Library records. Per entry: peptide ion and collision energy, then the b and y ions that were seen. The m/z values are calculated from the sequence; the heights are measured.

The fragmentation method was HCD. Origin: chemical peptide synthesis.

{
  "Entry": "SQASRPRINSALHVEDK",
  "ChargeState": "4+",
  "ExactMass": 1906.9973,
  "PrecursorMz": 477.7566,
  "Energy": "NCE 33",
  "ms2": [[147.113, 21, "y(1)+"], [216.098, 6, "b(2)+"], [262.140, 21, "y(2)+"], [287.135, 2, "b(3)+"], [314.158, 18, "y(5)++"], [314.164, 18, "b(6)++"], [366.532, 1, "b(10)+++"], [370.701, 1, "y(6)++"], [374.167, 2, "b(4)+"], [375.868, 1, "y(10)+++"], [391.182, 9, "y(3)+"], [460.253, 2, "y(12)+++"], [473.592, 22, "b(13)+++"], [490.251, 24, "y(4)+"], [505.778, 3, "b(9)++"], [506.615, 4, "b(14)+++"], [530.268, 3, "b(5)+"], [541.297, 2, "y(14)+++"], [549.294, 17, "b(10)++"], [549.629, 12, "b(15)+++"], [564.976, 8, "y(15)+++"], [584.813, 45, "b(11)++"], [587.971, 28, "b(16)+++"], [607.662, 2, "y(16)+++"], [641.349, 100, "y(11)++"], [641.355, 100, "b(12)++"], [689.875, 2, "y(12)++"], [709.884, 44, "b(13)++"], [740.394, 2, "y(6)+"], [759.418, 4, "b(14)++"]]
}

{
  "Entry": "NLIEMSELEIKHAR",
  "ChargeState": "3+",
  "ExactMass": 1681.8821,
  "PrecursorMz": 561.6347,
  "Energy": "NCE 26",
  "ms2": [[175.119, 12, "y(1)+"], [228.134, 22, "b(2)+"], [341.218, 11, "b(3)+"], [383.215, 8, "y(3)+"], [498.285, 3, "y(8)++"], [541.801, 12, "y(9)++"], [607.322, 21, "y(10)++"], [624.394, 3, "y(5)+"], [671.843, 61, "y(11)++"], [728.385, 100, "y(12)++"], [784.927, 3, "y(13)++"]]
}

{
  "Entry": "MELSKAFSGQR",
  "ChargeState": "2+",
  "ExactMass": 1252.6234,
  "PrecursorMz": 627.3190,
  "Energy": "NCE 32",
  "ms2": [[175.119, 13, "y(1)+"], [261.090, 88, "b(2)+"], [303.178, 1, "y(2)+"], [360.199, 8, "y(3)+"], [374.174, 17, "b(3)+"], [397.219, 12, "y(7)++"], [440.735, 17, "y(8)++"], [447.231, 20, "y(4)+"], [461.206, 8, "b(4)+"], [497.277, 29, "y(9)++"], [540.263, 10, "b(10)++"], [561.799, 15, "y(10)++"], [589.301, 2, "b(5)+"], [594.299, 50, "y(5)+"], [660.339, 10, "b(6)+"], [665.337, 100, "y(6)+"], [793.432, 36, "y(7)+"], [807.407, 3, "b(7)+"], [880.464, 75, "y(8)+"], [993.548, 32, "y(9)+"], [1079.519, 1, "b(10)+"], [1122.590, 5, "y(10)+"]]
}

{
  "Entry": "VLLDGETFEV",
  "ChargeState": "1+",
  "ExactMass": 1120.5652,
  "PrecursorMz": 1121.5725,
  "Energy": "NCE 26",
  "ms2": [[213.160, 24, "b(2)+"], [247.129, 8, "y(2)+"], [326.244, 11, "b(3)+"], [394.197, 12, "y(3)+"], [441.271, 25, "b(4)+"], [495.245, 14, "y(4)+"], [498.292, 9, "b(5)+"], [624.288, 7, "y(5)+"], [627.335, 66, "b(6)+"], [681.309, 11, "y(6)+"], [728.383, 90, "b(7)+"], [796.336, 14, "y(7)+"], [875.451, 81, "b(8)+"], [909.420, 38, "y(8)+"], [1004.494, 100, "b(9)+"], [1022.504, 7, "y(9)+"]]
}

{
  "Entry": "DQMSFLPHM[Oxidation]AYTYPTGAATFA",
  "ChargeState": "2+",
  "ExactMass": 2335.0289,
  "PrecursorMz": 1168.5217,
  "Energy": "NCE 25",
  "ms2": [[237.123, 31, "y(2)+"], [244.093, 27, "b(2)+"], [338.171, 21, "y(3)+"], [375.133, 8, "b(3)+"], [409.208, 6, "y(4)+"], [462.165, 7, "b(4)+"], [722.318, 14, "b(6)+"], [735.367, 100, "y(8)+"], [801.342, 9, "b(13)++"], [898.430, 26, "y(9)+"], [928.903, 11, "b(16)++"], [964.421, 21, "b(17)++"], [999.940, 21, "b(18)++"], [1050.464, 17, "b(19)++"], [1174.502, 9, "b(10)+"], [1337.565, 18, "b(11)+"], [1601.676, 11, "b(13)+"]]
}

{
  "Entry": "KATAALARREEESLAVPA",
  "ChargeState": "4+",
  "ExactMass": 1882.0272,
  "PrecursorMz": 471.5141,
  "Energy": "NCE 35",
  "ms2": [[187.108, 100, "y(2)+"], [286.176, 1, "y(3)+"], [442.909, 1, "b(12)+++"], [443.261, 1, "b(5)+"], [471.920, 5, "b(13)+++"], [504.611, 2, "y(14)+++"], [509.614, 8, "b(14)+++"], [528.290, 2, "y(15)+++"], [533.293, 11, "b(15)+++"], [534.817, 1, "b(10)++"], [557.329, 1, "y(6)+"], [599.339, 2, "b(11)++"], [663.860, 3, "b(12)++"], [664.352, 4, "y(12)++"], [686.372, 4, "y(7)+"], [707.376, 10, "b(13)++"], [756.412, 2, "y(14)++"], [763.918, 27, "b(14)++"], [791.931, 2, "y(15)++"], [799.436, 66, "b(15)++"]]
}

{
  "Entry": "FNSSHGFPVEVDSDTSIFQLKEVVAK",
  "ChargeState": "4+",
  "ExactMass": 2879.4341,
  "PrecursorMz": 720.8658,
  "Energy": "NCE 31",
  "ms2": [[147.113, 31, "y(1)+"], [159.113, 2, "y(3)++"], [218.150, 45, "y(2)+"], [262.119, 15, "b(2)+"], [317.218, 22, "y(3)+"], [389.169, 10, "b(7)++"], [416.287, 14, "y(4)+"], [437.696, 38, "b(8)++"], [487.230, 23, "b(9)++"], [531.321, 16, "y(9)++"], [545.329, 10, "y(5)+"], [551.751, 25, "b(10)++"], [573.242, 4, "b(5)+"], [587.863, 9, "y(10)++"], [630.263, 23, "b(6)+"], [631.379, 24, "y(11)++"], [658.799, 4, "b(12)++"], [673.424, 18, "y(6)+"], [681.903, 38, "y(12)++"], [702.044, 12, "y(19)+++"], [739.417, 28, "y(13)++"], [777.331, 87, "b(7)+"], [782.933, 63, "y(14)++"], [786.508, 14, "y(7)+"], [840.446, 100, "y(15)++"], [889.980, 39, "y(16)++"], [914.567, 12, "y(8)+"], [954.502, 34, "y(17)++"], [973.453, 32, "b(9)+"], [1004.036, 7, "y(18)++"], [1052.562, 8, "y(19)++"], [1061.635, 36, "y(9)+"], [1102.495, 43, "b(10)+"], [1104.516, 8, "b(20)++"], [1174.719, 5, "y(10)+"], [1201.564, 3, "b(11)+"], [1261.751, 9, "y(11)+"], [1362.799, 4, "y(12)+"], [1679.885, 2, "y(15)+"]]
}

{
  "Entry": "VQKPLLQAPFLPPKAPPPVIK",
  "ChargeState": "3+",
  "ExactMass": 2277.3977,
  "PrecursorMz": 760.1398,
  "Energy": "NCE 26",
  "ms2": [[147.113, 7, "y(1)+"], [228.134, 33, "b(2)+"], [260.197, 3, "y(2)+"], [356.229, 3, "b(3)+"], [473.808, 1, "y(9)++"], [522.334, 24, "y(10)++"], [650.424, 7, "y(6)+"], [679.450, 2, "b(6)+"], [700.937, 3, "y(13)++"], [721.461, 6, "y(7)+"], [736.455, 4, "y(14)++"], [800.485, 8, "y(15)++"], [814.998, 2, "b(15)++"], [857.027, 3, "y(16)++"], [878.546, 2, "b(8)+"], [946.608, 3, "y(9)+"], [962.095, 100, "y(18)++"], [1010.111, 4, "b(19)++"], [1026.143, 15, "y(19)++"], [1043.661, 18, "y(10)+"], [1066.653, 1, "b(20)++"], [1235.751, 6, "b(11)+"], [1400.866, 8, "y(13)+"], [1471.904, 2, "y(14)+"]]
}

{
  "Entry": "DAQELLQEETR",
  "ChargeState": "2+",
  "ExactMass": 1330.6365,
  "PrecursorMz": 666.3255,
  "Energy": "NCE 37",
  "ms2": [[175.119, 100, "y(1)+"], [187.071, 52, "b(2)+"], [276.167, 34, "y(2)+"], [315.130, 27, "b(3)+"], [405.209, 18, "y(3)+"], [444.173, 31, "b(4)+"], [534.252, 36, "y(4)+"], [662.310, 52, "y(5)+"], [775.394, 79, "y(6)+"], [888.479, 52, "y(7)+"], [1017.521, 33, "y(8)+"]]
}

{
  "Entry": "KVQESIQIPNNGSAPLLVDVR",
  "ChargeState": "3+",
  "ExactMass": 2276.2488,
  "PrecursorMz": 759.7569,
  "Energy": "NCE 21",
  "ms2": [[175.119, 1, "y(1)+"], [228.171, 1, "b(2)+"], [274.187, 9, "y(2)+"], [343.198, 1, "b(6)++"], [356.229, 1, "b(3)+"], [389.214, 6, "y(3)+"], [406.255, 20, "y(7)++"], [407.227, 4, "b(7)++"], [441.774, 4, "y(8)++"], [463.769, 3, "b(8)++"], [485.272, 2, "b(4)+"], [488.283, 5, "y(4)+"], [512.295, 1, "b(9)++"], [513.801, 1, "y(10)++"], [569.317, 1, "b(10)++"], [570.822, 1, "y(11)++"], [572.304, 1, "b(5)+"], [601.367, 4, "y(5)+"], [626.338, 5, "b(11)++"], [627.844, 1, "y(12)++"], [654.849, 8, "b(12)++"], [676.370, 100, "y(13)++"], [685.388, 5, "b(6)+"], [698.365, 4, "b(13)++"], [714.451, 1, "y(6)+"], [732.912, 8, "y(14)++"], [733.884, 7, "b(14)++"], [782.410, 1, "b(15)++"], [796.941, 1, "y(15)++"], [811.504, 35, "y(7)+"], [813.446, 15, "b(7)+"], [838.952, 1, "b(16)++"], [853.483, 1, "y(16)++"], [882.541, 8, "y(8)+"], [895.494, 1, "b(17)++"], [896.999, 1, "y(17)++"], [926.531, 63, "b(8)+"], [945.028, 1, "b(18)++"], [969.573, 6, "y(9)+"], [1025.550, 1, "y(19)++"], [1026.594, 7, "y(10)+"], [1137.626, 2, "b(10)+"], [1140.637, 3, "y(11)+"], [1251.669, 1, "b(11)+"], [1254.680, 1, "y(12)+"], [1351.733, 5, "y(13)+"], [1395.723, 1, "b(13)+"], [1466.760, 3, "b(14)+"]]
}

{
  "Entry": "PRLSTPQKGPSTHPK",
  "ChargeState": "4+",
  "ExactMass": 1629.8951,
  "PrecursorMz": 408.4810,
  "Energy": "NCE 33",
  "ms2": [[147.113, 27, "y(1)+"], [227.642, 15, "b(4)++"], [244.166, 100, "y(2)+"], [254.161, 70, "b(2)+"], [333.682, 15, "y(6)++"], [359.533, 42, "y(10)+++"], [367.245, 22, "b(3)+"], [454.277, 75, "b(4)+"], [482.272, 33, "y(4)+"], [538.796, 56, "y(10)++"], [555.325, 45, "b(5)+"], [569.304, 20, "y(5)+"], [666.357, 27, "y(6)+"], [723.378, 51, "y(7)+"], [851.473, 34, "y(8)+"]]
}

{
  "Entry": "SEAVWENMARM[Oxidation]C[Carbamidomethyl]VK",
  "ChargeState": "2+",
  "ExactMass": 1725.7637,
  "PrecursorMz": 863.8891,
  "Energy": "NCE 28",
  "ms2": [[147.113, 23, "y(1)+"], [217.082, 30, "b(2)+"], [246.181, 8, "y(2)+"], [288.119, 100, "b(3)+"], [387.187, 45, "b(4)+"], [573.267, 8, "b(5)+"], [587.769, 7, "b(10)++"], [670.799, 55, "y(10)++"], [709.348, 6, "y(5)+"], [720.333, 26, "y(11)++"], [755.852, 39, "y(12)++"], [780.385, 7, "y(6)+"], [911.426, 9, "y(7)+"], [1025.469, 28, "y(8)+"], [1154.511, 29, "y(9)+"], [1174.531, 7, "b(10)+"], [1340.591, 38, "y(10)+"]]
}

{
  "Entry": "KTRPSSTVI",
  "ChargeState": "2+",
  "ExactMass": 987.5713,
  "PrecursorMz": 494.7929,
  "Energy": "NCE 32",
  "ms2": [[132.102, 62, "y(1)+"], [231.170, 31, "y(2)+"], [379.711, 57, "b(7)++"], [380.222, 19, "y(7)++"], [386.251, 32, "b(3)+"], [429.246, 100, "b(8)++"], [603.335, 15, "y(6)+"], [657.368, 15, "b(6)+"], [758.416, 58, "b(7)+"], [857.484, 74, "b(8)+"], [860.484, 49, "y(8)+"]]
}

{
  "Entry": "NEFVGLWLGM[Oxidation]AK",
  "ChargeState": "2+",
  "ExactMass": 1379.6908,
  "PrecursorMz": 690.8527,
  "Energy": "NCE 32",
  "ms2": [[147.113, 3, "y(1)+"], [218.150, 5, "y(2)+"], [244.093, 83, "b(2)+"], [361.189, 1, "y(6)++"], [365.185, 8, "y(3)+"], [391.161, 100, "b(3)+"], [422.207, 35, "y(4)+"], [490.230, 5, "b(4)+"], [495.776, 1, "y(9)++"], [535.291, 26, "y(5)+"], [547.251, 4, "b(5)+"], [660.335, 3, "b(6)+"], [721.370, 40, "y(6)+"], [834.454, 11, "y(7)+"], [846.414, 2, "b(7)+"], [891.476, 87, "y(8)+"], [959.499, 1, "b(8)+"], [990.544, 35, "y(9)+"], [1137.613, 22, "y(10)+"], [1266.655, 1, "y(11)+"]]
}